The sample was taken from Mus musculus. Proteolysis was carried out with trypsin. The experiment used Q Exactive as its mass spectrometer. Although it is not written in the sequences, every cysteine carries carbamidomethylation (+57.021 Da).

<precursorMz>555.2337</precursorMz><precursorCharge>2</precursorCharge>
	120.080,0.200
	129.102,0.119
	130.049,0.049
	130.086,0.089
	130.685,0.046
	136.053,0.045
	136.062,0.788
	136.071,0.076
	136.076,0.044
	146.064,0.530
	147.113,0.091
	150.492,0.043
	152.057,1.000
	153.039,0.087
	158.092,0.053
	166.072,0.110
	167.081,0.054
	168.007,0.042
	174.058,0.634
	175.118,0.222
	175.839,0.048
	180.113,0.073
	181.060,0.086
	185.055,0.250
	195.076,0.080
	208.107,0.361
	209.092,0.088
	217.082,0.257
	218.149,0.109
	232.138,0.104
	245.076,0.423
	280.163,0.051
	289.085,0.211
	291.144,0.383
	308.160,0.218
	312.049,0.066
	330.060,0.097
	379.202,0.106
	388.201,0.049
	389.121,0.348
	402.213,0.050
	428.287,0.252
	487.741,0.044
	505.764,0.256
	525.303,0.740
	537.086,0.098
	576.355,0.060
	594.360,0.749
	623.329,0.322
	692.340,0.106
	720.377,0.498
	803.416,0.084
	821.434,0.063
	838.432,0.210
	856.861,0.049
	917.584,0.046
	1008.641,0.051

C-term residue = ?
K, that is, lysine.

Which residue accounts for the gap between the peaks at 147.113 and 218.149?
Subtraction gives 71.036, which matches the residue mass of alanine (A) (71.037).

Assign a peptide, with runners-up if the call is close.
[Acetyl]-MDEPS[Phospho]PLAK [99%]

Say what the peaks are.
129.10: y1-18, 130.09: y1-17, 146.06: a1, 147.11: y1, 174.06: b1, 218.15: y2, 289.09: b2, 428.29: y4, 594.36: y6-98, 692.34: y6, 838.43: y8-98

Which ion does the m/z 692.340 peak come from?
mz=692.340; ion=y6; description=the last 6 residues (PSPLAK), charge 1+